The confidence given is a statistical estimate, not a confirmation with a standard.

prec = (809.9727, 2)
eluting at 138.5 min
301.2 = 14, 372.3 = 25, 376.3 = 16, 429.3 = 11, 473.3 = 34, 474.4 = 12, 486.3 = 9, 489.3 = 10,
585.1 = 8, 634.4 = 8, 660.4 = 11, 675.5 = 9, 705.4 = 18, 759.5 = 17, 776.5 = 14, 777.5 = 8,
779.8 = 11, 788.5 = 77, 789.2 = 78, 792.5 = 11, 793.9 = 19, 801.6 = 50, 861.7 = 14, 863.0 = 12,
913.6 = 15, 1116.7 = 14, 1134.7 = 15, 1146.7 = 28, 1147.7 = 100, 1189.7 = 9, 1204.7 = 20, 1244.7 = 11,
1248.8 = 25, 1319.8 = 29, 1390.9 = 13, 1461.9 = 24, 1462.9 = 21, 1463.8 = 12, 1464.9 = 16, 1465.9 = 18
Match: (tmt)-AATPTLTTFPTIR - 0.90
Mods: a TMT 6/10/11-plex tag on the N-terminus; Chemical formula: C71[13C]4H124N17[15N]O21; Monoisotopic mass: 1617.9293 Da; Cleavages seen: 4 of 12; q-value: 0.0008; From protein: Coiled-coil domain-containing protein 71L (CCDC71L, Q8N9Z2)
Peak assignments:
301.2 → b1
372.3 → b2
473.3 → b3
474.4 → b3 isotope
486.3 → y4
1146.7 → y10

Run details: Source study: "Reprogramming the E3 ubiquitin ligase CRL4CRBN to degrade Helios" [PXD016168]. The sample was obtained from Homo sapiens. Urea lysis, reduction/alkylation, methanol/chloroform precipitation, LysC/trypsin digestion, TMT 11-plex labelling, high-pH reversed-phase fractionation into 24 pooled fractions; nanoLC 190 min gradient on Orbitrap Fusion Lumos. Sample details: run type: fraction series; strain: Jurkat; material: cells; health: T-cell acute lymphoblastic leukemia cell line; time: 4 hours; tmt channels: vehicle (DMSO) x3, ALV1 1 µM, ALV2 1 µM; fraction: 13. For digestion, trypsin was used. The fragmentation method was CID, and the measurements were made on Orbitrap Fusion Lumos. Fragment tolerance: 0.5 m/z.